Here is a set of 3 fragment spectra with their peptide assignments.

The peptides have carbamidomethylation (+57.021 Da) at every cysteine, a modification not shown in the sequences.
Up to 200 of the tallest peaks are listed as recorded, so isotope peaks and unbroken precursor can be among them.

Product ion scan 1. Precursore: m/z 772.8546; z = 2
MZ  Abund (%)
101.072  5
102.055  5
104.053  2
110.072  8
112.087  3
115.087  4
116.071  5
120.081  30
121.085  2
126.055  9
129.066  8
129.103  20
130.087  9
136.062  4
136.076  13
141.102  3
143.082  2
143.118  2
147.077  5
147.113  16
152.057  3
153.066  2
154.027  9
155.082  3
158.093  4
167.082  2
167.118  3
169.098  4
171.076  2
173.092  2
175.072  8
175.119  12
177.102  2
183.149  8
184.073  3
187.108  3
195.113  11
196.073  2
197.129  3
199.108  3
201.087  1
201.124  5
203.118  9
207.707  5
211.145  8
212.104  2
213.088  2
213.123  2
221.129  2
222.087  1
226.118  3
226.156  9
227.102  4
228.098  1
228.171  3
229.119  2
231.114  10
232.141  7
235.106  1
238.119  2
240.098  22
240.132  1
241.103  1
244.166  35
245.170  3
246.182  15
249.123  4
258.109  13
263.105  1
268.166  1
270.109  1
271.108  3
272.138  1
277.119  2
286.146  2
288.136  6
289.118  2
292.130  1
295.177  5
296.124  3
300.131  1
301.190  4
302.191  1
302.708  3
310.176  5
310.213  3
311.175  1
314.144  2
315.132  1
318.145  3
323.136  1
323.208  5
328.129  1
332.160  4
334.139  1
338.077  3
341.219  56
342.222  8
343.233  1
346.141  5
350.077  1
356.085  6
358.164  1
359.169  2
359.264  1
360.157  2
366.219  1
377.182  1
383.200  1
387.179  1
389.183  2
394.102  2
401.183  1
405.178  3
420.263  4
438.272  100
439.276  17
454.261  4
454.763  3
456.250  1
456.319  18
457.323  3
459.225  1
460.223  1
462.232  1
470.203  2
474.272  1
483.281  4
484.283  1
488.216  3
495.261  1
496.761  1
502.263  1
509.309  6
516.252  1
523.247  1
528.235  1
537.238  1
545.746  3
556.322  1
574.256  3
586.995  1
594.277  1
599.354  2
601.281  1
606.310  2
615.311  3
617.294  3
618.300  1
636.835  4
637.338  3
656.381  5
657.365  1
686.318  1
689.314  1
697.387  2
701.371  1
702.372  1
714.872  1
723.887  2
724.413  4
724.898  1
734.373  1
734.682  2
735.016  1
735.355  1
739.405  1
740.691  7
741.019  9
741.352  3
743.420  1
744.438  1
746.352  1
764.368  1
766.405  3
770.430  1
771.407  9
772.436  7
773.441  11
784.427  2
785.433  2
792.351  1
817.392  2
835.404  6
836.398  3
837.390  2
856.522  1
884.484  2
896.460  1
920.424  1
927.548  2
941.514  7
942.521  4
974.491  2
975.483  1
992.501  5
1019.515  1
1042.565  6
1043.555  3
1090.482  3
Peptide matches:
- SST[+79.9663]FTGLDFAPPPK (secure)
Species: Neurospora crassa; Precursor neutral mass: 1543.695 Da
Annotated peaks: 120.081 [imm F], 121.085 [imm F M+1], 129.103 [y1-H2O+], 130.087 [y1-NH3+], 141.102 [internal AP-CO], 147.077 [a2+], 147.113 [y1+], 167.118 [internal PP-CO], 169.098 [internal AP], 175.072 [b2+], 195.113 [internal PP], 201.124 [internal LD-CO], 221.129 [internal FT-CO], 226.156 [y2-H2O+], 229.119 [internal LD], 231.114 [internal FT-H2O], 235.106 [internal DF-CO], 244.166 [y2+], 245.170 [y2+ M+1], 249.123 [internal FT], 258.109 [b3-H3PO4+], 263.105 [internal DF], 323.208 [y3-H2O+], 334.139 [internal DFA], 338.077 [b3-H2O+], 341.219 [y3+], 342.222 [y3+ M+1], 356.085 [b3+], 405.178 [b4-H3PO4+], 420.263 [y4-H2O+], 438.272 [y4+], 439.276 [y4+ M+1], 509.309 [y5+], 636.835 [y12-H3PO4++], 637.338 [y12-H3PO4++ M+1], 656.381 [y6+], 884.484 [y8+], 941.514 [y9+], 942.521 [y9+ M+1], 1042.565 [y10+]

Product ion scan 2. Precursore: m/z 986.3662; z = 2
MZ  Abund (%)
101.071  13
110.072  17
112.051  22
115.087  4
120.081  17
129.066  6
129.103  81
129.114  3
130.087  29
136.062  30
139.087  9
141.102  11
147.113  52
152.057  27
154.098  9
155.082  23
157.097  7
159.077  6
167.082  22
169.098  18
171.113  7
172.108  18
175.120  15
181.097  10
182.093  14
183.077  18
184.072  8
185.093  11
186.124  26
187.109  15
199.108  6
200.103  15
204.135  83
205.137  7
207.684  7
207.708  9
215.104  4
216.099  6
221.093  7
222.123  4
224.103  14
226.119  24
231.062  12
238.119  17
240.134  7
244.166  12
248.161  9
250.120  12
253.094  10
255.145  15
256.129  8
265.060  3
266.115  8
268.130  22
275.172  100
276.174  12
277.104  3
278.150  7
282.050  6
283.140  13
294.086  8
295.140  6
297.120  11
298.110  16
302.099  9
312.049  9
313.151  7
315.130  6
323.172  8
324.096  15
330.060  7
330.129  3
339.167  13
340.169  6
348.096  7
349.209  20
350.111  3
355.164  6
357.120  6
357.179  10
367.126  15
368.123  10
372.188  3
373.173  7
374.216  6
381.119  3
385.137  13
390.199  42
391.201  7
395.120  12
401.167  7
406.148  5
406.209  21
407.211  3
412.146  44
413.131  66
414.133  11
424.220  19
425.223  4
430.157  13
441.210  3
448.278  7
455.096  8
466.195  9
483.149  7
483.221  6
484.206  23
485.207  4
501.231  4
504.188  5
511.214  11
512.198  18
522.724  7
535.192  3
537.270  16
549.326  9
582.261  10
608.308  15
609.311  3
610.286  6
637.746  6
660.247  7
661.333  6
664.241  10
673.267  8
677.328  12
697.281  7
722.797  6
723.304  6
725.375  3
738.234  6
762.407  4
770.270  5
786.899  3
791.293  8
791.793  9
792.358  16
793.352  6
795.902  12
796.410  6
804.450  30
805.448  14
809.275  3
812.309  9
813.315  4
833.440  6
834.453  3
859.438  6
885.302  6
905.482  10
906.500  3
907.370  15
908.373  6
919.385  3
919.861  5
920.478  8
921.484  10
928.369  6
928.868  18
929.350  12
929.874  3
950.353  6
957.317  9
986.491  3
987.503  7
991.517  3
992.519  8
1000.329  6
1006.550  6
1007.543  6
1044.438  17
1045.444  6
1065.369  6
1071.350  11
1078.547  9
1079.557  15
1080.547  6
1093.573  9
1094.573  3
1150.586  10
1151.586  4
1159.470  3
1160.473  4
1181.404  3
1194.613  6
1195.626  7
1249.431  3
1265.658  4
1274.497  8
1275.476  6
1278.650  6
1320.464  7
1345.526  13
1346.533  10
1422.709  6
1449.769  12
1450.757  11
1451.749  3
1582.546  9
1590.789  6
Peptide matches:
- QADDVADDHDDS[+79.9663]AFDAGK (secure)
Species: Neurospora crassa; Precursor neutral mass: 1970.718 Da
Annotated peaks: 101.071 [a1+], 110.072 [imm H], 120.081 [imm F], 129.066 [internal AG], 129.103 [y1-H2O+], 130.087 [y1-NH3+], 147.113 [y1+], 171.113 [internal VA], 172.108 [a2+], 182.093 [b2-H2O+], 183.077 [b2-NH3+], 186.124 [y2-H2O+], 187.109 [y2-NH3+], 200.103 [b2+], 204.135 [y2+], 205.137 [y2+ M+1], 215.104 [internal DV], 231.062 [internal DD], 253.094 [internal DH], 275.172 [y3+], 276.174 [y3+ M+1], 297.120 [b3-H2O+], 302.099 [internal ADD], 315.130 [b3+], 330.129 [internal DDV], 368.123 [internal DDH], 372.188 [y4-H2O+], 373.173 [y4-NH3+], 390.199 [y4+], 391.201 [y4+ M+1], 401.167 [internal ADDV], 412.146 [b4-H2O+], 413.131 [b4-NH3+], 414.133 [b4-NH3+ M+1], 430.157 [b4+], 483.149 [internal DDHD], 511.214 [b5-H2O+], 512.198 [b5-NH3+], 522.724 [y10-H3PO4++], 537.270 [y5+], 582.261 [b6-H2O+], 608.308 [y6+], 609.311 [y6+ M+1], 637.746 [y12-H3PO4++], 673.267 [y13-H3PO4++], 677.328 [y7-H3PO4+], 697.281 [b7-H2O+], 722.797 [y14-H3PO4++], 723.304 [y14-H3PO4++ M+1], 792.358 [y8-H3PO4+], 812.309 [b8-H2O+], 813.315 [b8-H2O+ M+1], 907.370 [y9-H3PO4+], 908.373 [y9-H3PO4+ M+1], 950.353 [b9-NH3+], 1044.438 [y10-H3PO4+], 1045.444 [y10-H3PO4+ M+1], 1065.369 [b10-NH3+], 1159.470 [y11-H3PO4+], 1160.473 [y11-H3PO4+ M+1], 1274.497 [y12-H3PO4+], 1345.526 [y13-H3PO4+], 1346.533 [y13-H3PO4+ M+1], 1582.546 [b14+]

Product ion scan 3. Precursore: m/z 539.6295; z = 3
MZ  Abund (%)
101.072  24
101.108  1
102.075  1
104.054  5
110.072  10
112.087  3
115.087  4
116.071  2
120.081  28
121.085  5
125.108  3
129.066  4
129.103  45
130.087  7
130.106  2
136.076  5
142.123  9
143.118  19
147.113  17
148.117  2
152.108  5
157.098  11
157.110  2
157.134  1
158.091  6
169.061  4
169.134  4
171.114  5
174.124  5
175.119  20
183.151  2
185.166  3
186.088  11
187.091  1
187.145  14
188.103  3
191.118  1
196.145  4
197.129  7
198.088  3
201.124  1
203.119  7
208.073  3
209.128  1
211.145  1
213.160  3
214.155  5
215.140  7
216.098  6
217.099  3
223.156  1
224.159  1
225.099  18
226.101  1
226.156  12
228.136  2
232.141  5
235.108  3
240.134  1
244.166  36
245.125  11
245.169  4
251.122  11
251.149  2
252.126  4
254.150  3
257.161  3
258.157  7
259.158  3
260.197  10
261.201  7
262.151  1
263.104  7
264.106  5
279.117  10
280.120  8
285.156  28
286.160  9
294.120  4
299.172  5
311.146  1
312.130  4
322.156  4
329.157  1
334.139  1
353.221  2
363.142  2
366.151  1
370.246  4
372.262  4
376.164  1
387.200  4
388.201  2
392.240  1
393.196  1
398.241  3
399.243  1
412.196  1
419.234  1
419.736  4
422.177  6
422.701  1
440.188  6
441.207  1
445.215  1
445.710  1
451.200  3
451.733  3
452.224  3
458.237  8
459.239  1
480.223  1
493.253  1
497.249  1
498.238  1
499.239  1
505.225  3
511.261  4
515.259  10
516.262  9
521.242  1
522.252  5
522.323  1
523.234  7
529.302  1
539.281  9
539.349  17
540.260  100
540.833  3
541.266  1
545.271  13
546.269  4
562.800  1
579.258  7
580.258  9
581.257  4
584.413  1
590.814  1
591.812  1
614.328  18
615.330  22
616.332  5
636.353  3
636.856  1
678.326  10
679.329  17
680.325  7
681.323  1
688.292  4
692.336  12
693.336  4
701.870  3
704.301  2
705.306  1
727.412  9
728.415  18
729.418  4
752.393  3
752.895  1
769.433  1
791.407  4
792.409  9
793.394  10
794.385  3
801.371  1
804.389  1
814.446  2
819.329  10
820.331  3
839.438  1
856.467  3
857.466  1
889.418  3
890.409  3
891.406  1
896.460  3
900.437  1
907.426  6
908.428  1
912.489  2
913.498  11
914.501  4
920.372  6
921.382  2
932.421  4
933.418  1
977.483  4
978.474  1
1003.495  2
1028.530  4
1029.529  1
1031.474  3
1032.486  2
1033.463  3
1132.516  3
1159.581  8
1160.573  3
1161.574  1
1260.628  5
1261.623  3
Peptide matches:
- LTMVDRSDDIVKPK (probable)
Species: Neurospora crassa; Precursor neutral mass: 1615.867 Da
Annotated peaks: 101.108 [imm K], 104.054 [imm M], 112.087 [imm R-NH3], 129.103 [y1-H2O+], 130.087 [y1-NH3+], 130.106 [y1-H2O+ M+1], 147.113 [y1+], 148.117 [y1+ M+1], 187.145 [a2+], 197.129 [b2-H2O+], 215.140 [b2+], 226.156 [y2-H2O+], 244.166 [y2+], 245.169 [y2+ M+1], 372.262 [y3+], 529.302 [y9++], 584.413 [y5+], 636.353 [y11++], 636.856 [y11++ M+1], 701.870 [y12++], 752.393 [y13++], 752.895 [y13++ M+1], 1033.463 [b9+]

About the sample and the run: Organism of origin: Neurospora crassa. The digestion used trypsin. What were the spectra measured on? Q Exactive.